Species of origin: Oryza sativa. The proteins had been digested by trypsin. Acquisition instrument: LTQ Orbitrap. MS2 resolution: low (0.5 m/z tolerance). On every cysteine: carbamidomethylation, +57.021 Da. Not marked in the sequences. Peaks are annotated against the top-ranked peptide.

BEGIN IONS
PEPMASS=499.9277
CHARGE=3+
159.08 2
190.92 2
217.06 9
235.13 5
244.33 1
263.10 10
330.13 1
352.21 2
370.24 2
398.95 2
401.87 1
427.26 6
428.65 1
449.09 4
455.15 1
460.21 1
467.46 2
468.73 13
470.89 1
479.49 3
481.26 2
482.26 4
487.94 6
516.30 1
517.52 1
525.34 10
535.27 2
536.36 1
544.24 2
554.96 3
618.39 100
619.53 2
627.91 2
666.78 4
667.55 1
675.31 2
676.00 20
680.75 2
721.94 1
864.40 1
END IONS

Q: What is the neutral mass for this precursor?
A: The value is 1496.761 Da, the product of (m/z − 1.00728) and 3.

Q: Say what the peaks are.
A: y4 (535.27) | y5(3+) (217.06) | y7(2+) (468.73) | y8(2+) (525.34) | y9(2+) (618.39) | y10(2+) (676.00) | b2 (263.10) | b3 (449.09) | b7(2+) (482.26) | b9(2+) (627.91) | y10-H2O(2+) (666.78) | b8-H2O(2+) (554.96) | a2 (235.13)

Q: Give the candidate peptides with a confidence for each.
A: FDWLCQLYKPK
Reliability: 99%

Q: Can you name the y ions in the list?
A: y4, y5, y7, y8, y9 and y10.

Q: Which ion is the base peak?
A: Ion: y9(2+). m/z: 618.39. Corresponds to the last 9 residues (WLCQLYKPK), charge 2+.

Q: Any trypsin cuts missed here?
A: No missed cleavages.

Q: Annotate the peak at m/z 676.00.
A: The m/z 676.00 peak is y10(2+), meaning the last 10 residues (DWLCQLYKPK), charge 2+.